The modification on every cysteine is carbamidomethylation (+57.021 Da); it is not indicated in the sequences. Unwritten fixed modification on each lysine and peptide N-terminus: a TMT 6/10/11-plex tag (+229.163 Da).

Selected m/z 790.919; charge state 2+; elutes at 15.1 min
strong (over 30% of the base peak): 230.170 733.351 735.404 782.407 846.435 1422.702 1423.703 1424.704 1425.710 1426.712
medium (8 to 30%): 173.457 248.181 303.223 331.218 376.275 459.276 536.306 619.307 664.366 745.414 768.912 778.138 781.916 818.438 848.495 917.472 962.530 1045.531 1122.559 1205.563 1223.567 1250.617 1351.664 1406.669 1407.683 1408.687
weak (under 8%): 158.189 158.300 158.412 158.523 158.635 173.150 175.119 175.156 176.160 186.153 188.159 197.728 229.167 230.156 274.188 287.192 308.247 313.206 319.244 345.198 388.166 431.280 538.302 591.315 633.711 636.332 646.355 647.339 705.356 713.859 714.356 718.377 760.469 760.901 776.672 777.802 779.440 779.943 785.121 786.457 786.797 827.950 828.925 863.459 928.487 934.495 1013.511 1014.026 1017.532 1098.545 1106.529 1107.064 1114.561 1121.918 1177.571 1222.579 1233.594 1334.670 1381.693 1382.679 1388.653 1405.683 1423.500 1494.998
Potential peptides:
1. TQCNIAQCK | almost certain, 99%
Modifications: only the fixed ones; Calculated mass: 1579.8216 Da; Explained intensity: 47%; Bond coverage: 8 of 8; Protein: Dynein axonemal heavy chain 10 (DNAH10, Q8IVF4); Location: 3037-3045; Residues the ladder does not order: none
Fragment assignments:
| m/z | ion |
|---|---|
| 230.170 | whole tag |
| 303.223 | a1 |
| 331.218 | b1 |
| 376.275 | y1 |
| 388.166 | int(CNI) |
| 431.280 | a2 |
| 459.276 | b2 |
| 536.306 | y2 |
| 591.315 | a3 |
| 619.307 | b3 |
| 646.355 | y3-H2O |
| 647.339 | y3-NH3 |
| 664.366 | y3 |
| 705.356 | a4 |
| 718.377 | y4-NH3 |
| 733.351 | b4 |
| 735.404 | y4 |
| 781.916 | parent-H2O++ |
| 782.407 | parent-NH3++ |
| 818.438 | a5 |
| 846.435 | b5 |
| 848.495 | y5 |
| 917.472 | b6 |
| 962.530 | y6 |
| 1017.532 | a7 |
| 1045.531 | b7 |
| 1122.559 | y7 |
| 1177.571 | a8 |
| 1205.563 | b8 |
| 1233.594 | y8-NH3 |
| 1250.617 | y8 |

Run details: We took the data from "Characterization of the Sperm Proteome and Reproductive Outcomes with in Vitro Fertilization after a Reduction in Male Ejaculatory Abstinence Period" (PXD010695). Sample from Homo sapiens. Proteins were subjected to digestion with trypsin. Fragment spectra were generated by HCD and measured on Orbitrap Fusion.